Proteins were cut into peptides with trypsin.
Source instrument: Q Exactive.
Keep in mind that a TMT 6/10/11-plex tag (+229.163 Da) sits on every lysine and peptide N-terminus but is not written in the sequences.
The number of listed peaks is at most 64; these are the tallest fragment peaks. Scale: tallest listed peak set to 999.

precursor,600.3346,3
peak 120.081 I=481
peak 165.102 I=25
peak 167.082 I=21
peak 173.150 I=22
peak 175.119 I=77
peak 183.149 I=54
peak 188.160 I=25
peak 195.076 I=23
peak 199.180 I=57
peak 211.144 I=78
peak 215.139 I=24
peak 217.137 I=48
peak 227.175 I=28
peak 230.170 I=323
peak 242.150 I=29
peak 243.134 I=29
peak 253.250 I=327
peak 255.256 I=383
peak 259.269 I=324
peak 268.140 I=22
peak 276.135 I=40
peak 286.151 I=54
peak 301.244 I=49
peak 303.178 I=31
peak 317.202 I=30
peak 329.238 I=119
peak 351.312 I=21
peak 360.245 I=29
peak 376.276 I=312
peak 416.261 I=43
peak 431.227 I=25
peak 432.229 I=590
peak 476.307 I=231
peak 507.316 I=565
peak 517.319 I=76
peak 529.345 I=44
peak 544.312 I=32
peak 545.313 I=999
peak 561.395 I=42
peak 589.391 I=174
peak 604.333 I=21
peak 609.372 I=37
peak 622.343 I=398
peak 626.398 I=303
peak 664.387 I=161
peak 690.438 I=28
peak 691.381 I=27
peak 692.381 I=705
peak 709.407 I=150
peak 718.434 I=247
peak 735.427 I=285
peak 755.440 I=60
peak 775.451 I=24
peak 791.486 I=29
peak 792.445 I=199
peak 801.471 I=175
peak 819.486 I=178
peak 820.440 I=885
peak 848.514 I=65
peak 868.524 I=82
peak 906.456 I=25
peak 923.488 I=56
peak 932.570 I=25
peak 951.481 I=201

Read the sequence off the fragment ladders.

The precursor ion (m/z 600.3346, charge 3+) has a neutral mass of 1797.982 Da.

y ladder (C-terminus first), start = water + proton (19.018):
y1 376.276: +357.258 = K(+229.16)
y2 507.316: +131.040 = M
y3 622.343: +115.027 = D
y4 735.427: +113.084 = L/I
y5 848.514: +113.087 = L/I
MH+ exceeds the last y ion by 950.48, corresponding to an unassigned stretch

Beginning at a proton (1.007), read the b ions from the N-terminus:
b1 317.202: +316.195 = S with the terminal +229.16
b2 432.229: +115.027 = D
b3 545.313: +113.084 = L/I
b4 692.381: +147.068 = F
b5 820.440: +128.059 = Q
b6 951.481: +131.041 = M

So the match is SDLFQMLLDMK, and its mass works out to 1797.977 Da. Caveat: nothing in these steps tells L from I.

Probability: 99%
Fragment annotation: 376.276 y1 | 507.316 y2 | 622.343 y3 | 735.427 y4 | 848.514 y5 | 317.202 b1 | 432.229 b2 | 545.313 b3 | 692.381 b4 | 820.440 b5 | 951.481 b6 | 604.333 y3-H2O | 517.319 a3 | 664.387 a4 | 792.445 a5 | 923.488 a6 | 199.180 int. LL-CO | 227.175 int. LL | 276.135 int. FQ | 120.081 immonium F | 230.170 intact tag